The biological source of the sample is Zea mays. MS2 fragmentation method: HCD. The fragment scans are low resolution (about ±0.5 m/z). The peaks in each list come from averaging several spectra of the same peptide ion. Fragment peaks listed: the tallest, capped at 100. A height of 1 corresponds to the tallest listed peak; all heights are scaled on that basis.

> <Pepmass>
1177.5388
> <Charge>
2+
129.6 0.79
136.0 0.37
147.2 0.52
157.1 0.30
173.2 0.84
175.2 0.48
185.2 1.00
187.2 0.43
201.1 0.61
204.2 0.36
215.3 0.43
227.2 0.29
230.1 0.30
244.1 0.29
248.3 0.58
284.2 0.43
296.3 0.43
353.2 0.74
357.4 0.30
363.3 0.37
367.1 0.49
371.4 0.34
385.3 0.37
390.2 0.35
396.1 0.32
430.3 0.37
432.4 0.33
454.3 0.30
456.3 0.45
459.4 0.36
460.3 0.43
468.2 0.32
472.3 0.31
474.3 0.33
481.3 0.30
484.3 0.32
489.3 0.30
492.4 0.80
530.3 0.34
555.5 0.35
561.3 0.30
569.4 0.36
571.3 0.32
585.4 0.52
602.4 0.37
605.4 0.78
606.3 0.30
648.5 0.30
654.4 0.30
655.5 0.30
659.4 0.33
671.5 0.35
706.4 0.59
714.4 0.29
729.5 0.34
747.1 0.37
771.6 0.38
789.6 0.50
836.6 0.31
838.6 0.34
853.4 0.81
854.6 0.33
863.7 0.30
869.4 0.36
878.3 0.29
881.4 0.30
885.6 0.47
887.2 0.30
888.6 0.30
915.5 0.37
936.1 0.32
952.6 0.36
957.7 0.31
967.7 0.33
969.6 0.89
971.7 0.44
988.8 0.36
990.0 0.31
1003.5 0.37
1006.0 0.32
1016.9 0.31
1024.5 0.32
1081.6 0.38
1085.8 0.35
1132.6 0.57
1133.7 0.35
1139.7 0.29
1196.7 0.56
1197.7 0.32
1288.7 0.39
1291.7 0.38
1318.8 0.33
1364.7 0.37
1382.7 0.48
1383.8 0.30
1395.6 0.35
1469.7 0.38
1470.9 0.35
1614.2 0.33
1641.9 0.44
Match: LAVSLNDGDSWDEVM[+15.9949]TLEDTK
Probability: 0.99
Modifications: oxidation on M15; Elemental formula: C99H156N24O40S; Calculated mass: 2353.0631 Da; Matched intensity: 29%; Cleavages seen: 17 of 20; Order not fixed by the main ion series: L1-A2, N6-D7, G8-D9
Peak identities: 147.2 -> y(1), 157.1 -> a(2), 185.2 -> b(2), 248.3 -> y(2), 284.2 -> b(3), 363.3 -> y(3), 371.4 -> b(4), 484.3 -> b(5), 492.4 -> y(4), 605.4 -> y(5), 606.3 -> y(5) 13C, 706.4 -> y(6), 853.4 -> y(7), 854.6 -> y(7) 13C, 885.6 -> b(9), 936.1 -> y(16)^2, 952.6 -> y(8), 1081.6 -> y(9), 1196.7 -> y(10), 1197.7 -> y(10) 13C, 1382.7 -> y(11), 1383.8 -> y(11) 13C, 1469.7 -> y(12), 1470.9 -> y(12) 13C, 1641.9 -> y(14)